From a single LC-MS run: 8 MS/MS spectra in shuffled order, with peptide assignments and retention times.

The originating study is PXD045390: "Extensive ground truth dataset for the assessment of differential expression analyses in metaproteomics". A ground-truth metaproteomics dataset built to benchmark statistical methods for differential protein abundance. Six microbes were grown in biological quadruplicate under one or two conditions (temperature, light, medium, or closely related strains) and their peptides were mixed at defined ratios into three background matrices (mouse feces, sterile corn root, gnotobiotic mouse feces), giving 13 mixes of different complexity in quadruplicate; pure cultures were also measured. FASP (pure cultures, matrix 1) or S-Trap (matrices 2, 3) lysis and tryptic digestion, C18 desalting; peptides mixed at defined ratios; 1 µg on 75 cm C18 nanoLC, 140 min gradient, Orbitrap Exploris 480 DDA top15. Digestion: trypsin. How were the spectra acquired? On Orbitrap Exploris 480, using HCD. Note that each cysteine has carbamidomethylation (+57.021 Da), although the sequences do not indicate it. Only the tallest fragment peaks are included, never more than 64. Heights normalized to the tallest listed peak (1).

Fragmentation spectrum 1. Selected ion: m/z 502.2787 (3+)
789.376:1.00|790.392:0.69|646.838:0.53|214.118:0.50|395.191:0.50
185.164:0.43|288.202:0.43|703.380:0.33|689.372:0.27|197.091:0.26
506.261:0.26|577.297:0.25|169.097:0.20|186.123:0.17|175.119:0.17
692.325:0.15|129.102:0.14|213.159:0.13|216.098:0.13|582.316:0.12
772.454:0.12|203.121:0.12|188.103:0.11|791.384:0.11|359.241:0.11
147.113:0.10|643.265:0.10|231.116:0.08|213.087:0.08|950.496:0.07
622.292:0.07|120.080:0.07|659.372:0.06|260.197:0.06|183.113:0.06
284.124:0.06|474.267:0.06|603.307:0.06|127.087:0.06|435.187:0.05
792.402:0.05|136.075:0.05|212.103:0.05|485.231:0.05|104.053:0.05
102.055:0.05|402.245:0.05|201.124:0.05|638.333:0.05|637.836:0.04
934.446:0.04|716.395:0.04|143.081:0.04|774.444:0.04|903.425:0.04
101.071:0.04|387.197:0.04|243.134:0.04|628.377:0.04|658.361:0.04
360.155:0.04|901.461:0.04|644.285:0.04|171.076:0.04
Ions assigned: immonium E 102.055, y1 175.119, a2 185.164, b2 213.159, y2 288.202, y3 359.241, y4 474.267, y10^2 582.316, y5 603.307, y11-H2O^2 637.836, y11-H2O^2+i 638.333, y11^2 646.838, y12^2 703.380, y6 716.395, y8 950.496
Ranked matches:
1. VLEGRPHIEDAIR, 99%
Further peaks fit a co-eluting peptide: VNPDAPFDK (2+), giving y1 147.113, b2 214.118, y4 506.261, y5 577.297, y6 692.325, y7 789.376, y8 903.425
Eluted at 54.7 min

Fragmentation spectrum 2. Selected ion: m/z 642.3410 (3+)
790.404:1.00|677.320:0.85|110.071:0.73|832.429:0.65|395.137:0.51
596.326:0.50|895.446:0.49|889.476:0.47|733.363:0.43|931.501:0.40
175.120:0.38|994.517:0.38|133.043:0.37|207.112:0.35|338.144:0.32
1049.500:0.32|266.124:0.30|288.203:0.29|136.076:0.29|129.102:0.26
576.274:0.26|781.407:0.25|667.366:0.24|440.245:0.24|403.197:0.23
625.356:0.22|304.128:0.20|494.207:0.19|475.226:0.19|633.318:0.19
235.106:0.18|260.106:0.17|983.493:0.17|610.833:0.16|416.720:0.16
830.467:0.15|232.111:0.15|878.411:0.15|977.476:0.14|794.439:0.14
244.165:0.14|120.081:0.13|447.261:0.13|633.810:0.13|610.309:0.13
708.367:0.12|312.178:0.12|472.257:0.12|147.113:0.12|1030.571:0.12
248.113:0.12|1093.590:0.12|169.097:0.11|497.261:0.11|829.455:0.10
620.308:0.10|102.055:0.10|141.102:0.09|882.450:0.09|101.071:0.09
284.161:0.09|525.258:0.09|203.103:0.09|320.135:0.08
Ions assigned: immonium Q 101.071, immonium E 102.055, immonium H 110.071, y1 175.120, y2 312.178, b3-H2O 320.135, b3 338.144, b8^2 416.720, y5 596.326, y6 667.366, b7 733.363, y7 781.407, y15^2 794.439, b8 832.429, y8 895.446, b9 931.501, y9 994.517, b10 1030.571, y10 1093.590
Ranked matches:
1. AEHPALNVVVNNAGVQHR, 99%
Further peaks fit a co-eluting peptide: AYCVITTGENR (2+), giving b2 235.106, b3 395.137, y4 475.226, b4 494.207, y5 576.274, y6 677.320, y7 790.404, y8 889.476, y9 1049.500
Eluted at 55.1 min

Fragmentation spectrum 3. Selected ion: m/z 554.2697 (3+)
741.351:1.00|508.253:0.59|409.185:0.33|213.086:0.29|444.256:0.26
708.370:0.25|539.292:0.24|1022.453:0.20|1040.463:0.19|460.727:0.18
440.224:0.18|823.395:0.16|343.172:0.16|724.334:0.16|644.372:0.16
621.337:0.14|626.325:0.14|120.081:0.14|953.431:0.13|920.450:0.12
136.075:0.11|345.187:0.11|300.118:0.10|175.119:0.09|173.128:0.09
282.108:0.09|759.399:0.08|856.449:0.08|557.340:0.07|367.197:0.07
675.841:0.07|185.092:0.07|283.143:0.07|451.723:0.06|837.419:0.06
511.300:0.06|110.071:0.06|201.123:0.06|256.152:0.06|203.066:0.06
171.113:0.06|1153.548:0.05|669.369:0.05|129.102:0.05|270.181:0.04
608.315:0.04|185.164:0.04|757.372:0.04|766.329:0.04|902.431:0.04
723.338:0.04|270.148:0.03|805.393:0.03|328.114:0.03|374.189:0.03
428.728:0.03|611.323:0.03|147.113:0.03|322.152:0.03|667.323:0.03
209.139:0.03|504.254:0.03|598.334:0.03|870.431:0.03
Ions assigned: internal SI-CO 173.128, y1 175.119, internal DP-CO 185.092, internal SI 201.123, internal SD 203.066, internal DP 213.086, b5^2 270.148, internal SDP-H2O 282.108, internal SDP 300.118, y2 322.152, internal DPD 328.114, b3 343.172, y3-CH4SO 345.187, y3 409.185, y8-CH4SO^2 428.728, b4 440.224, y4-CH4SO 444.256, y8-H2O^2 451.723, y8^2 460.727, y4 508.253, a5 511.300, b5 539.292, y5-CH4SO 557.340, a6 598.334, b6-H2O 608.315, y5 621.337, b6 626.325, y6-CH4SO 644.372, y6 708.370, b7-H2O 723.338, y13^2 724.334, b7 741.351, y7-CH4SO 759.399, y7-H2O 805.393, y7 823.395, y8-CH4SO 856.449, y8-H2O 902.431, y8 920.450, b9 953.431, b10-H2O 1022.453, b10 1040.463, b11 1153.548
Ranked matches:
1. RGEPVSDPDSIVSM(ox)R, 99%
Eluted at 57.5 min

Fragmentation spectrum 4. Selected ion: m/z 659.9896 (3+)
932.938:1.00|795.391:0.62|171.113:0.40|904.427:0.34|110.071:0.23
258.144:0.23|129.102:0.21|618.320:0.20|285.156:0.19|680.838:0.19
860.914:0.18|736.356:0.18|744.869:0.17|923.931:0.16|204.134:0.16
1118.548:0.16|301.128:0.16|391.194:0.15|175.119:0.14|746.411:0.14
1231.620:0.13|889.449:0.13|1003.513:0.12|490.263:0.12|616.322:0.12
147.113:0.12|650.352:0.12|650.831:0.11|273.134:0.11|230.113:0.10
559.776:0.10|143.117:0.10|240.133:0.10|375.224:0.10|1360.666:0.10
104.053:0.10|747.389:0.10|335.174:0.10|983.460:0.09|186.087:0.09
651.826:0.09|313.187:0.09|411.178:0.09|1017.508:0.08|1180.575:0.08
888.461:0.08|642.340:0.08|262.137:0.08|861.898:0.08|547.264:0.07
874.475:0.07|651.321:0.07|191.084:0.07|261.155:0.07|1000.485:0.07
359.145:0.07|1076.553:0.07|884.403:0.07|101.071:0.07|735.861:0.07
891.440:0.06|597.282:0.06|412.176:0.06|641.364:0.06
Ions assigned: immonium Q 101.071, immonium M 104.053, a2 143.117, b2 171.113, y1 175.119, internal TQ 230.113, b3-H2O 240.133, b3 258.144, y3 391.194, y4 490.263, y9^2 559.776, y10^2 616.322, y5 618.320, y12-NH3^2 736.356, y12^2 744.869, y6 746.411, y13^2 795.391, y14^2 860.914, y7 874.475, y15^2 904.427, y16-H2O^2 923.931, y16^2 932.938, y8 1003.513, y9 1118.548, y10 1231.620
Ranked matches:
1. IGSMTQELDEQKQVSER, 99%
Eluted at 56.3 min

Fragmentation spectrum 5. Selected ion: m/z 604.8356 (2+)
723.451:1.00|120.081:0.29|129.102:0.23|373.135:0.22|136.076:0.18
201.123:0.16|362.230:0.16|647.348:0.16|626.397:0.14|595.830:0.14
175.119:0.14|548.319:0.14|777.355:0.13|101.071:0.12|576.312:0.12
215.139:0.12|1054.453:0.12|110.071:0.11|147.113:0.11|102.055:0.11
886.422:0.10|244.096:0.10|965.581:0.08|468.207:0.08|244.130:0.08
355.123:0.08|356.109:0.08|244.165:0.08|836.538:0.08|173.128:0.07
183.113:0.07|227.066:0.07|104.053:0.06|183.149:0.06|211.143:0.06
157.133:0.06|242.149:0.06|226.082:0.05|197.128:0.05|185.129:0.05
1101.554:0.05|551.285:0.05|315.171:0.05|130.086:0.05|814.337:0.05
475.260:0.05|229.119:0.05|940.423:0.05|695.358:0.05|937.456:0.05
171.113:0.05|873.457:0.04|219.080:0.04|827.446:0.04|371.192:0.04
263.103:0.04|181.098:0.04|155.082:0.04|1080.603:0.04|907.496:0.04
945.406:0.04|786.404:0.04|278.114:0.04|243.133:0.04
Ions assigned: a1 101.071, immonium E 102.055, y1 175.119, internal LP-CO 183.149, internal LP 211.143, internal EL-CO 215.139, b2-H2O 226.082, b2-NH3 227.066, internal LQ 242.149, internal EL 243.133, b2 244.096, b3-H2O 355.123, b3-NH3 356.109, y6^2 362.230, b3 373.135, b4-H2O 468.207, prec-H2O^2 595.830, y5 626.397, y6 723.451, y7 836.538, y8 965.581, y9 1080.603
Ranked matches:
1. QDELPPLQLR, 99%
Further peaks fit a co-eluting peptide: SGVAINGFEGGQM(ox)PIYR (3+), giving b3 244.130, y4 548.319, y5 695.358, y8 937.456
Eluted at 86.8 min

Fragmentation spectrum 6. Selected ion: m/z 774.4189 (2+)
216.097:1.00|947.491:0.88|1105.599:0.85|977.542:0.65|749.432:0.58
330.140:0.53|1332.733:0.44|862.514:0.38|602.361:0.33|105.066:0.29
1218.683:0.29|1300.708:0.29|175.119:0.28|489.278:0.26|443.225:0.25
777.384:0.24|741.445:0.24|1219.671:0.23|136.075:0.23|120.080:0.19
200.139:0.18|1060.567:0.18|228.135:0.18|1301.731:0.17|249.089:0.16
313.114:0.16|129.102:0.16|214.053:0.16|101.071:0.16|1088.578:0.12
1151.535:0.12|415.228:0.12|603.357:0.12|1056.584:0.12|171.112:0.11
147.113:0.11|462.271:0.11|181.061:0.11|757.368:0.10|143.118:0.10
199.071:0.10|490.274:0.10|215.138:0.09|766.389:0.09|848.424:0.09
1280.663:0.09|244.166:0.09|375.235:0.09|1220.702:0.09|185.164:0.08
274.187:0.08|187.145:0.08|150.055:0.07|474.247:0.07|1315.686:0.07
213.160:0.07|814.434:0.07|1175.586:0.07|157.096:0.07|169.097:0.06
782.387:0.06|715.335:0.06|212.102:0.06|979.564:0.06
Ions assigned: immonium Q 101.071, immonium F 120.080, y1 175.119, b2-NH3 199.071, internal NL-CO 200.139, b2 216.097, internal NL 228.135, y2 274.187, b3-NH3 313.114, b3 330.140, y3 375.235, a4 415.228, b4 443.225, y4 489.278, y5 602.361, y6 749.432, y7 862.514, y8 977.542, y9-NH3 1088.578, y9 1105.599, y10 1218.683, y11 1332.733
Ranked matches:
1. SQNLQDLFLNTVR, 90%
Eluted at 111.4 min

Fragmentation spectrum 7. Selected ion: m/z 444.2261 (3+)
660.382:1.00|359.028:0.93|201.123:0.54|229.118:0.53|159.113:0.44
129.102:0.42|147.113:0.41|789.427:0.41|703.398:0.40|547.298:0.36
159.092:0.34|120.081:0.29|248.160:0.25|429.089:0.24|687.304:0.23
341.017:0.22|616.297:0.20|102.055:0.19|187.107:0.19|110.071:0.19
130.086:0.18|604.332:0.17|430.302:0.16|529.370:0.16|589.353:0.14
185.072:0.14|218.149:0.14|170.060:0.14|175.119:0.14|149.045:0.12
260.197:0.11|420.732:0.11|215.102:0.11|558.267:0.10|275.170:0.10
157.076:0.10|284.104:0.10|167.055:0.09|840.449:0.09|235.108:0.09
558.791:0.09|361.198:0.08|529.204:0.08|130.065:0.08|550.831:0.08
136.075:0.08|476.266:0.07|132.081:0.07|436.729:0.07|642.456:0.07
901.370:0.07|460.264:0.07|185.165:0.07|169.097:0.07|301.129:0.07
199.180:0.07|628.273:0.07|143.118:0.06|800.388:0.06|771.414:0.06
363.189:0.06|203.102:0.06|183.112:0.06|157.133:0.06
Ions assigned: immonium E 102.055, immonium H 110.071, immonium F 120.081, y1-H2O 129.102, y1-NH3 130.086, y1 147.113, a2 187.107, y2-NH3 201.123, b2 215.102, y2 218.149, y8^2 420.732, internal DFEH 529.204, y10^2 558.791, y6 604.332, y11^2 616.297, b5 628.273, y7 703.398, y8 840.449
Ranked matches:
1. VDFEHVADSIAK, 99%
Further peaks fit a co-eluting peptide: TRDGGAEIVGLLK (3+), giving y2 260.197, y4 430.302, y5 529.370, b6 558.267, y6 642.456, b7 687.304, b8 800.388
Eluted at 79.0 min

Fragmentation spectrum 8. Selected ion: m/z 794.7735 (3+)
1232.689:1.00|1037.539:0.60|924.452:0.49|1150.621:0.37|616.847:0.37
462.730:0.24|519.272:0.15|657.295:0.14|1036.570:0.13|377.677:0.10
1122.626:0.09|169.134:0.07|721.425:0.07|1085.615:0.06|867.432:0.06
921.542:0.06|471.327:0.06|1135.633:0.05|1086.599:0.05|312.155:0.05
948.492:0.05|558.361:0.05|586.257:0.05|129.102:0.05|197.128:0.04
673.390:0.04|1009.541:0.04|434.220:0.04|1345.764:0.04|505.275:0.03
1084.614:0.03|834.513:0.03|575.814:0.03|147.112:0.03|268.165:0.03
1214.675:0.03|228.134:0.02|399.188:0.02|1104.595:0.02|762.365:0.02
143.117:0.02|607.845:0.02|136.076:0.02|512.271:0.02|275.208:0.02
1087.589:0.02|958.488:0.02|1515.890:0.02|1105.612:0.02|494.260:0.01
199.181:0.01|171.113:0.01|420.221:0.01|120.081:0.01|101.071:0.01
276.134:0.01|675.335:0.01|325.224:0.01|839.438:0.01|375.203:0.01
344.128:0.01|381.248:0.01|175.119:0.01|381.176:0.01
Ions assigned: y1-H2O 129.102, immonium Y 136.076, internal IG-CO 143.117, y1 147.112, internal PV-CO 169.134, internal IG 171.113, internal PV 197.128, internal PIG 268.165, y2 275.208, internal PVD 312.155, internal PVK 325.224, b7^2 377.677, internal PIGL 381.248, internal PVDS 399.188, b8^2 434.220, b9^2 462.730, y4 471.327, internal PVDSL 512.271, b10^2 519.272, y5 558.361, b11^2 575.814, b5 586.257, y11-H2O^2 607.845, y11^2 616.847, b6 657.295, y12^2 673.390, internal PVDSLY 675.335, y6 721.425, y7 834.513, a8 839.438, b8 867.432, y8 921.542, b9 924.452, a10 1009.541, y9 1036.570, b10 1037.539, a11 1122.626, y10 1135.633, b11 1150.621, y11-H2O 1214.675, y11 1232.689, y12 1345.764, y14 1515.890
Ranked matches:
1. NRAEDAPIGLIPVDSLYSPVKK, 99%
Eluted at 97.4 min